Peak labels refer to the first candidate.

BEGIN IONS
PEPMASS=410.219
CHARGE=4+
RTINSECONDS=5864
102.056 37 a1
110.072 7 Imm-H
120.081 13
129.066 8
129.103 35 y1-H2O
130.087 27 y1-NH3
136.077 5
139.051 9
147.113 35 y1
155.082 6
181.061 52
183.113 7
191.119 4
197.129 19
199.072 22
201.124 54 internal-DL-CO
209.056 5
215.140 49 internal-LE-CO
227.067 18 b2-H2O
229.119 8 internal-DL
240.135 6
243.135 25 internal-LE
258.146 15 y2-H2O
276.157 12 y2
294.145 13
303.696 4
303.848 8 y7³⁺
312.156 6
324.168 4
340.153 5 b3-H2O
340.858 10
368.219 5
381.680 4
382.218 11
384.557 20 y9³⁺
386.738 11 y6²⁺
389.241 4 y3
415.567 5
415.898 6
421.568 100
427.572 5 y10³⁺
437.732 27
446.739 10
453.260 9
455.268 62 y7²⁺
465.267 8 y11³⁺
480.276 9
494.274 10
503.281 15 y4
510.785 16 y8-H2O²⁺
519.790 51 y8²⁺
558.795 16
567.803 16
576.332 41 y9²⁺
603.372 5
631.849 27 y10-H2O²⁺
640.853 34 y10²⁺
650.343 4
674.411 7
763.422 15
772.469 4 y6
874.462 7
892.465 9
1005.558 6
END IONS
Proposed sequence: EDLEIEHRINIEK - high
Mods: none
Explained intensity: 57%
Bond coverage: 10 of 12
Species: Homo sapiens

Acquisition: Species: Homo sapiens. Sample details: material: colorectal tissue, microdissected cells (FFPE); clinical group: adenoma. Enzyme: trypsin. Ion dissociation was performed by HCD.